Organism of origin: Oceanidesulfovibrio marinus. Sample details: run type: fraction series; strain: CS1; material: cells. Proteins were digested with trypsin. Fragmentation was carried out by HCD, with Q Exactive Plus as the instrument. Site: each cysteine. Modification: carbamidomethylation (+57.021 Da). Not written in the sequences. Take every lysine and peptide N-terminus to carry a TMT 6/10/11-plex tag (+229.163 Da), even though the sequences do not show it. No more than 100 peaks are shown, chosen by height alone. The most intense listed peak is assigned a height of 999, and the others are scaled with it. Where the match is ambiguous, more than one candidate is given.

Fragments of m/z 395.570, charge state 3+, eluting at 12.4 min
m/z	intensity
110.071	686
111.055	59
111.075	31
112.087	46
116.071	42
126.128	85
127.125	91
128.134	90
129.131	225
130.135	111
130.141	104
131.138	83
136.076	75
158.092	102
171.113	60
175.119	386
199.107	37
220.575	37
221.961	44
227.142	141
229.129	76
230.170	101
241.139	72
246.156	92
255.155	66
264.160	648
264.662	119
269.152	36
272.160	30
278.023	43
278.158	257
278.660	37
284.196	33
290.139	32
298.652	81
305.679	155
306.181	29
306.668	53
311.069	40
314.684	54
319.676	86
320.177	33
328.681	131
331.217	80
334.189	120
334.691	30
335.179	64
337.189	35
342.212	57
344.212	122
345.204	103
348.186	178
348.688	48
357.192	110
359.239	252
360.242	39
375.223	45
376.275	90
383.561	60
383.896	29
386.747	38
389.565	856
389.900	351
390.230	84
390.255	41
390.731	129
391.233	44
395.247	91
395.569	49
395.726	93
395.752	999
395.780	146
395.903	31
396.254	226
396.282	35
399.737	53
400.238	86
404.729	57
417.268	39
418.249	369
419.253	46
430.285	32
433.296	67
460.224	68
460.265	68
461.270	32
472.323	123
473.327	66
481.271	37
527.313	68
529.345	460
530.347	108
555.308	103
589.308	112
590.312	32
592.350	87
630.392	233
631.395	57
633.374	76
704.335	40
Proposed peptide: TSHTGILAR
Assignment confidence: 99%
Also possible: none close
Modified residues: only the fixed ones; Elemental formula: C48[13C]4H90N15[15N]O15; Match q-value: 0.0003; Protein: Phosphoenolpyruvate-protein phosphotransferase (ptsP, A0A6P1ZKA8); Position in protein: 193-201; Residues whose order the peaks leave open: none
Identified fragments: 175.12 y1, 246.16 y2, 359.24 y3, 472.32 y4, 529.35 y5, 630.39 y6, 331.22 b1, 418.25 b2, 555.31 b3, 278.16 b3^2+, 328.68 b4^2+, 357.19 b5^2+, 158.09 y1-NH3, 229.13 y2-NH3, 342.21 y3-NH3, 375.22 y7-H2O^2+, 400.24 b2-H2O, 269.15 b3-H2O^2+, 319.68 b4-H2O^2+, 348.19 b5-H2O^2+, 404.73 b6-H2O^2+, 390.26 a2, 527.31 a3, 389.57 precursor-H2O^3+, 395.57 precursor^3+, 171.11 internal-GI, 272.16 internal-TGI, 284.20 internal-GIL, 110.07 immonium H, 112.09 immonium R-NH3, 230.17 cleaved tag, 126.13 tag reporter, 127.13 tag reporter, 128.13 tag reporter, 129.13 tag reporter, 130.14 tag reporter, 130.14 tag reporter, 131.14 tag reporter, 111.08 immonium H isotope, 278.66 b3^2+ isotope, 320.18 b4-H2O^2+ isotope, 348.69 b5-H2O^2+ isotope, 360.24 y3 isotope, 389.90 precursor-H2O^3+ isotope, 390.23 precursor-H2O^3+ 2nd isotope, 419.25 b2 isotope, 473.33 y4 isotope, 530.35 y5 isotope, 631.40 y6 isotope